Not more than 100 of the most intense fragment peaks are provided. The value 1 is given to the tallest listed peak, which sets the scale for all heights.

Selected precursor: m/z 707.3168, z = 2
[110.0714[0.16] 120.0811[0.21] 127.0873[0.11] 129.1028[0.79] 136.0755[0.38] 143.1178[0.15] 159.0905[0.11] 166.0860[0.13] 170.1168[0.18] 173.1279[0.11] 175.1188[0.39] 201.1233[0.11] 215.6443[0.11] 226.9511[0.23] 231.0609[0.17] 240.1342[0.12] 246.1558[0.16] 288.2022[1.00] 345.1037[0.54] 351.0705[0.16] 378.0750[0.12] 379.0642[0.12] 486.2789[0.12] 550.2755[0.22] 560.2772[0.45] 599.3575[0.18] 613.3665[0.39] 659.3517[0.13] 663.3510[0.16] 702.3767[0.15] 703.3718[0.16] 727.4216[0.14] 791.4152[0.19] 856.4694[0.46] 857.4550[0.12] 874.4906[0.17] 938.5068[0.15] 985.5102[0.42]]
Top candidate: DDNMFQIGK[Carbamyl]M[Oxidation]R
Certainty: 0.90
Elemental formula: C57H92N18O20S2; Theoretical neutral mass: 1412.6177 Da; Error: +1.0 ppm; Bonds covered: 5 of 10; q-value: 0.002; Precursor neutral mass: 1412.619 Da; Residues whose order the peaks leave open: M4-F5, Q6-I7, G8-M10
Peak identities:
y1	175.1188
y4	550.2755
y6	791.4152
b2	231.0609
b3	345.1037
y4-CH4SO	486.2789
y5-CH4SO	599.3575
y6-CH4SO	727.4216
y7-CH4SO	874.4906
imm. F	120.0811

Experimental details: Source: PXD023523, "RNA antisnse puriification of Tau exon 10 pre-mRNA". The sample was obtained from Homo sapiens. UV crosslinking (600 mJ/cm2), lysis, biotinylated 90-mer DNA probe capture of target RNA on streptavidin beads, tryptic digestion; nanoLC C18 120 min gradient on Q Exactive HF, top-20 DDA; Proteome Discoverer 2.2. Proteins were subjected to digestion with trypsin. Fragmentation: HCD; instrument: Q Exactive HF.